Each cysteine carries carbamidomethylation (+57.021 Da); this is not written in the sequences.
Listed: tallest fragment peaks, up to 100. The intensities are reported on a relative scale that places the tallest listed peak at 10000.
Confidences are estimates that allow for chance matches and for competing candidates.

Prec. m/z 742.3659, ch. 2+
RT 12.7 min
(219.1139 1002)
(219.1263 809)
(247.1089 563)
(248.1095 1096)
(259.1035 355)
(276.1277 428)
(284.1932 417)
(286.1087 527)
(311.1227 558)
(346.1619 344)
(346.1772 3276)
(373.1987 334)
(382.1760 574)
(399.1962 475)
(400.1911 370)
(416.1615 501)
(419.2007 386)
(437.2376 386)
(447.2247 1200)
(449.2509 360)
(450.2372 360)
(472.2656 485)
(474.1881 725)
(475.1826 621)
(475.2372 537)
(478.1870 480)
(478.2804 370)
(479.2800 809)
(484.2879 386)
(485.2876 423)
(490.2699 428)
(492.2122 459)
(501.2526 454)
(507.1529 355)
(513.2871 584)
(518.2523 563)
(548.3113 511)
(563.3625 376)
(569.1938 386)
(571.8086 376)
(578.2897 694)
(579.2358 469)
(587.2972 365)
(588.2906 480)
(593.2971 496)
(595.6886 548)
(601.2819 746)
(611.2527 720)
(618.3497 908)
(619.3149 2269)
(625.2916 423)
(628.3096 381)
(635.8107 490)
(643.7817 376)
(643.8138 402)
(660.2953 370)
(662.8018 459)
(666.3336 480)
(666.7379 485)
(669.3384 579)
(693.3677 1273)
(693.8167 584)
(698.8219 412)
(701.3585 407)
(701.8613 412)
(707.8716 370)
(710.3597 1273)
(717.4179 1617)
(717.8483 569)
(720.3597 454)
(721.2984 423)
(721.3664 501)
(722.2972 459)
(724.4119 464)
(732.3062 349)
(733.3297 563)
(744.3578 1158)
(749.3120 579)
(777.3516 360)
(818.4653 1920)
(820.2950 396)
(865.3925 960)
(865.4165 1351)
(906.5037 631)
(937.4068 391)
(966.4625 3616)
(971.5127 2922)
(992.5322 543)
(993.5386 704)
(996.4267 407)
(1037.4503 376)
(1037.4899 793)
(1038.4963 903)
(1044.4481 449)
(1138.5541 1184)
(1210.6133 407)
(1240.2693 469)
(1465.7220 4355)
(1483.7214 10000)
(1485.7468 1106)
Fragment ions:
| m/z | ion |
|---|---|
| 618.3497 | y6 |
| 717.4179 | y7 |
| 818.4653 | y8 |
| 992.5322 | y10 |
| 276.1277 | b2 |
| 579.2358 | b5 |
| 937.4068 | b9 |
| 259.1035 | b2-NH3 |
| 474.1881 | b4-H2O |
| 475.1826 | b4-NH3 |
| 749.3120 | b7-H2O |
| 1483.7214 | precursor |
Best candidate: FQDTSSTVASTALR - 90%
Modified residues: none | Molecular formula: C62H102N18O24 | Mass error: -9.6 ppm | Protein match: Serine/threonine-protein kinase TOR1 (TOR1, P35169) | Residues: 760-773 | Taxon: Saccharomyces cerevisiae | Neutral mass: 1482.717 Da | Order not shown by the fragments: F1-Q2, D3-T4, S10-R14

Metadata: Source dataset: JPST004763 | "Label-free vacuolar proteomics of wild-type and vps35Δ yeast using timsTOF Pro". Sample origin: Saccharomyces cerevisiae. Sample conditions: strain: BY4741; material: isolated vacuoles; genotype: wild type; time: stationary phase. The proteins underwent trypsin digestion. Which instrument? timsTOF Pro.